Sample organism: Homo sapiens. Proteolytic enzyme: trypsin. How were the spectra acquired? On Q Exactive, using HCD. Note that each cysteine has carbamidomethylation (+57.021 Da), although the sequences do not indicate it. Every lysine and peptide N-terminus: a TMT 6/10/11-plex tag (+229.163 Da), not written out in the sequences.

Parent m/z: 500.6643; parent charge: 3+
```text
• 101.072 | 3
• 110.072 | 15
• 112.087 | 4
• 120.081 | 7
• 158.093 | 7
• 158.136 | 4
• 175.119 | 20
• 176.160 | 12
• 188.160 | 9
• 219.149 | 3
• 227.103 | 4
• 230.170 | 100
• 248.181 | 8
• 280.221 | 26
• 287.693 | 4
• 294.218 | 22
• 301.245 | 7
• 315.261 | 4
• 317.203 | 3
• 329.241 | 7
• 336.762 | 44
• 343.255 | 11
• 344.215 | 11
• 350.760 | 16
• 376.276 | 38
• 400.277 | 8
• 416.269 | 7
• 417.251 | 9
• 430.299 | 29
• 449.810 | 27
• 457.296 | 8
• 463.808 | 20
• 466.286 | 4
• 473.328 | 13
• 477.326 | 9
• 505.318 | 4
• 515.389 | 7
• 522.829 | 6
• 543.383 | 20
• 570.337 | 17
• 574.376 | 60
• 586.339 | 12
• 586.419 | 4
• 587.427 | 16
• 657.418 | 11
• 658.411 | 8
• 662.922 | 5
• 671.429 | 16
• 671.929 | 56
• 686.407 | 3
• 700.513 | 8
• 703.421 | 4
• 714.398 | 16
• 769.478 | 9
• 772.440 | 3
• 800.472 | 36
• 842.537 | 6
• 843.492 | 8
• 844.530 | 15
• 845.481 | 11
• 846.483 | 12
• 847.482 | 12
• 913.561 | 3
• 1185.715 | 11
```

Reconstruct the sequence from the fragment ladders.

Precursor record: m/z 500.6643 | charge 3+ | neutral mass 1498.971 Da.

y fragments, read from the C-terminus, starting with one water and one proton (19.018):
y1 376.276: +357.258 = K(+229.16)
y2 477.326: +101.050 = T
y3 574.376: +97.050 = P
y4 703.421: +129.045 = E
y5 800.472: +97.051 = P
y6 913.561: +113.089 = L/I
Whole peptide (MH+) minus the last y ion: 586.42 = K(+229.16) with the terminal +229.16

Series: b; read from: N-terminus; start: a proton (1.007):
b1 587.427: +586.420 = K(+229.16) with the terminal +229.16
b2 700.513: +113.086 = L/I

The peptide matched here is KIPEPTK; its mass is calculated as 1498.969 Da. Note that the steps do not separate L from I.

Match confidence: confident, 99%
What each peak is: y(1) +K = 376.276 | y(2) +T = 477.326 | y(3) +P = 574.376 | y(3)++ = 287.693 | y(4) +E = 703.421 | y(5) +P = 800.472 | y(6) +I = 913.561 | b(1) +K = 587.427 | b(1)++ = 294.218 | b(2) +I = 700.513 | b(2)++ = 350.760 | b(4)++ +PE = 463.808 | whole tag = 230.170